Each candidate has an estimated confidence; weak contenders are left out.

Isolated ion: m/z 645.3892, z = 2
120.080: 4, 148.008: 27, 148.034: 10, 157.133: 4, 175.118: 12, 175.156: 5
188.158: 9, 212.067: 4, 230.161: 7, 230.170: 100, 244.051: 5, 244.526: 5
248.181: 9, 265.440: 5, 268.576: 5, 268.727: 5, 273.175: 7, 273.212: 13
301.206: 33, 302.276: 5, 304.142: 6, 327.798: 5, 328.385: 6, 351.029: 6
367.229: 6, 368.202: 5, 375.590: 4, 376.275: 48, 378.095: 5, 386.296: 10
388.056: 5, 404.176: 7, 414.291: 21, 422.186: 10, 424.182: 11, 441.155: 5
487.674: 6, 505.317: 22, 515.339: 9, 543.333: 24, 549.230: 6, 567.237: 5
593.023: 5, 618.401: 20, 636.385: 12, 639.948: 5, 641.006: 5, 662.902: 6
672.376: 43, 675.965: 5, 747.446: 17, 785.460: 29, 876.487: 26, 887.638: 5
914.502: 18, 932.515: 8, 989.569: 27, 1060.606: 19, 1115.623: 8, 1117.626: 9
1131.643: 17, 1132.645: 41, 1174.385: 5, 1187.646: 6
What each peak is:
y1 +K[+229.1629] 376.275
y2 +E 505.317
y3 +L 618.401
y4 +E 747.446
y5 +E 876.487
y6 +I 989.569
b1 +[+229.1629]-A 301.206
b2 +I 414.291
b3 +E 543.333
b4 +E 672.376
b5 +L 785.460
b6 +E 914.502
a1 273.212
a2 386.296
a3 515.339
p-H2O 2+ 636.385
cleaved tag 230.170
Likeliest peptide: [+229.1629]-AIEELEK[+229.1629] - high, 90%; or [+229.1629]-ALEELEK[+229.1629] - very low, 10%
I/L variants: identical fragment masses.
Modified residues: a TMT 6/10/11-plex tag on the N-terminus and a TMT 6/10/11-plex tag on K7 | Cleavages seen: 6 of 6 | Observed mass: 1288.764 Da | Stretches of unproven order: none

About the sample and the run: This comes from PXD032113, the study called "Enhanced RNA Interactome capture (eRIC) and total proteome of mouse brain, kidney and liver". The specimen is from Mus musculus. Recorded for this sample: strain: C57BL/6J; genotype: wild type. Proteins were cut into peptides with trypsin. Analysis was carried out on Orbitrap Fusion Lumos.